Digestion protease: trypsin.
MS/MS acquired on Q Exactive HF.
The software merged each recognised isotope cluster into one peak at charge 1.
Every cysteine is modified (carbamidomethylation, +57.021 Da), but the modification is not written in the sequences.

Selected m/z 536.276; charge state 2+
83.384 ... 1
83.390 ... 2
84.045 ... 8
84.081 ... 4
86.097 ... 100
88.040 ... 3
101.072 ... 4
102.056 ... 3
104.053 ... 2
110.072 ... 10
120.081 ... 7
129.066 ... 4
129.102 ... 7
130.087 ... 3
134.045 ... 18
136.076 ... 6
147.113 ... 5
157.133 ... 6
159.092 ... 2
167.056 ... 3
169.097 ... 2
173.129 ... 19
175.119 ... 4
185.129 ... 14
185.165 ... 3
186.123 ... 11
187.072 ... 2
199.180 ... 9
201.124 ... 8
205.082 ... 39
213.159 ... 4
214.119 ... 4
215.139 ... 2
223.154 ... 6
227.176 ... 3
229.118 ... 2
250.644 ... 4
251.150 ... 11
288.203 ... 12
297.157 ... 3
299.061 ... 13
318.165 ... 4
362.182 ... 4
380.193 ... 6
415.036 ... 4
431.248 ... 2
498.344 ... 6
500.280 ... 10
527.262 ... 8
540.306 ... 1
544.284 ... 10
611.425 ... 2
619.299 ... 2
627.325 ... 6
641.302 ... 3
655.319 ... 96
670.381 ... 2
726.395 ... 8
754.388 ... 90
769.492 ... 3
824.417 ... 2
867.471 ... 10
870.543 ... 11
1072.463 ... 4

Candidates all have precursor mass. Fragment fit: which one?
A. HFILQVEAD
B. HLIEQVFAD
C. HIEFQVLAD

The peptide is HIEFQVLAD (C). b and y ions matched: 3 for A, 4 for B and 9 for C.

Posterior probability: 0.99
What each peak is: 86.097 L/I immonium | 655.319 b5 | 754.388 b6 | 205.082 y2 | 134.045 y1 | 185.129 int LA | 251.150 b2 | 110.072 H immonium | 867.471 b7 | 527.262 b4 | 84.045 E-H2O immonium | 726.395 a6 | 120.081 F immonium | 380.193 b3 | 627.325 a5 | 157.133 int LA-CO | 223.154 a2 | 318.165 y3 | 101.072 Q immonium | 213.159 int VL | 362.182 b3-H2O | 185.165 int VL-CO | 102.056 E immonium | 88.040 D immonium | 187.072 y2-H2O